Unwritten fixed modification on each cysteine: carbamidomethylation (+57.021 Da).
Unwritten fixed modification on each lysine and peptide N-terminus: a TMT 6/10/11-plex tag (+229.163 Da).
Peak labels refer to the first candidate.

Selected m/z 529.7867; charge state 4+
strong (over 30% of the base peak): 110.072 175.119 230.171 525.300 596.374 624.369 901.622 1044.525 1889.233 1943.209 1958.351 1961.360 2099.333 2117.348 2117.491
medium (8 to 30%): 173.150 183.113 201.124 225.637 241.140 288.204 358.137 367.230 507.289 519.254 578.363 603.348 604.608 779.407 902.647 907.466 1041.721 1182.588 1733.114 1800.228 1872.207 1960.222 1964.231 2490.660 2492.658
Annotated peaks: 230.171: cleaved tag | 525.300: b3 | 110.072: imm H | 596.374: a4 | 175.119: y1 | 1044.525: y8 | 624.369: b4 | 907.466: y7 | 507.289: b3-H2O | 779.407: y6 | 367.230: b1 | 519.254: y4 | 225.637: b2-H2O++
Peptide call: HTGVIPTHHQFITNER (prob. 0.99)
Precursor error: +0.0 ppm
Bonds covered: 8 of 15
Source protein: Sorbin and SH3 domain-containing protein 1 (SORBS1, Q9BX66)
Residues: 761-776
Organism: Homo sapiens

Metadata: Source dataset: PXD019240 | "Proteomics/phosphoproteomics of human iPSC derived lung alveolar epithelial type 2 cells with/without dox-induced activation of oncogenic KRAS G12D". The sample was prepared from Homo sapiens. Recorded for this sample: strain: iPSC line with NKX2-1 GFP and SFTPC tdTomato reporters; material: iPSC-derived alveolar epithelial type 2 cells; genotype: doxycycline-inducible KRAS G12D in AAVS1; extract: whole proteome; tmt mix: doxycycline vs vehicle. The proteins had been digested by trypsin. Mass spectrometer: Q Exactive HF-X. Fragment peaks have been charge-reduced to 1+ wherever their charge could be determined.